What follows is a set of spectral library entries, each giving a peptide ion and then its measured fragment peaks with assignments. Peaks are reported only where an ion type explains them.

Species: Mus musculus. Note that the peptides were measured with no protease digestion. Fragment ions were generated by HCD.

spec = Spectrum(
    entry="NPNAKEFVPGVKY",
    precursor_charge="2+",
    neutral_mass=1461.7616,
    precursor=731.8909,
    mz_array=np.array([1153.603, 1137.634, 1054.534, 938.500, 900.460, 723.377, 674.869, 563.320, 397.184, 382.246, 380.157, 329.183, 310.177, 309.120, 254.151, 212.104, 195.077, 136.076, 120.081]),
    intensity_array=np.array([22, 10, 12, 12, 32, 21, 28, 100, 16, 37, 12, 13, 76, 11, 34, 35, 11, 44, 49]),
    ann=["b11", "y10", "b10", "y8", "b8", "precursor-NH3^2", "y12^2", "y5", "b4", "internal-PGVK", "b4-NH3", "internal-AKE", "y2", "b3-NH3", "internal-VPG", "b2", "b2-NH3", "Imm-Y", "Imm-F"]
)
Probability correct: 99%